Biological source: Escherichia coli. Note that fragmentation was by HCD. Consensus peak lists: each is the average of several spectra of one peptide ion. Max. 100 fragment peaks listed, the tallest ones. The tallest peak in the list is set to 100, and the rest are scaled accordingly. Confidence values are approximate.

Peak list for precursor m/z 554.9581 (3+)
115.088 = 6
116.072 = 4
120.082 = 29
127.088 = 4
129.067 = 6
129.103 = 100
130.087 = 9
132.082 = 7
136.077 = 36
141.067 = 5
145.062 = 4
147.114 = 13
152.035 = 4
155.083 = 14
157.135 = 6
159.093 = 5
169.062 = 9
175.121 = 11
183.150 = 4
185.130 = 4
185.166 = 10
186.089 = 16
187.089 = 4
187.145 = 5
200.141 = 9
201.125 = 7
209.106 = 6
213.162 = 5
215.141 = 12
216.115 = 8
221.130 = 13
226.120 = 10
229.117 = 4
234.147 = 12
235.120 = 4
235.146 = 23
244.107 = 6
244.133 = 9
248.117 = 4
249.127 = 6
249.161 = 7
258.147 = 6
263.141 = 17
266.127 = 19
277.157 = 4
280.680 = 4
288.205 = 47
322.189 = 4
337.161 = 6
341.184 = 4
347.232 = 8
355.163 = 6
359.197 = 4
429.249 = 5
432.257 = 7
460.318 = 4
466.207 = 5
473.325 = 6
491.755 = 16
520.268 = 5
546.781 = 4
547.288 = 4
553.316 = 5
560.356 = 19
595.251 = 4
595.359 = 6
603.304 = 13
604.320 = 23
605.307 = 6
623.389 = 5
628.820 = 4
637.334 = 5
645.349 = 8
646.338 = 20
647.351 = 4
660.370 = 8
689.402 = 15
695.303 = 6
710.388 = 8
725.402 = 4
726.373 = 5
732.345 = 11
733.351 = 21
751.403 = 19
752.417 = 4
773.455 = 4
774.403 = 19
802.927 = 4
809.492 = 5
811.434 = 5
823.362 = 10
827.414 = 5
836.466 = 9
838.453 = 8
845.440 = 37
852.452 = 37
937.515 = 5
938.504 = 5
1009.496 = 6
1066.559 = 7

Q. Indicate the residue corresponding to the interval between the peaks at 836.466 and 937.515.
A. The separation is 101.049, consistent with threonine (T) at residue mass 101.048.

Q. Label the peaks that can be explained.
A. y1 +K at 147.114; y4 +GIR at 473.325; y5 +S at 560.356; y5(2+) at 280.680; y6 +E at 689.402; y7 +F at 836.466; y8 +T at 937.515; y9 +E at 1066.559; y11(2+) +PQ at 646.338; y12(2+) +K at 710.388; b2 +GW at 244.107; b6 at 726.373; b7 +T at 827.414; y1-18 at 129.103; y1-17 at 130.087; y3-17(2+) at 200.141; y11-18(2+) at 637.334; a2 at 216.115; imm(F) at 120.082; imm(W) at 159.093; y8 isotope at 938.504

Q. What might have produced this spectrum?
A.
* GWKPQETFESGIRK (0.99)

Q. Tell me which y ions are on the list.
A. y1, y4, y5, y6, y7, y8, y9, y11 and y12.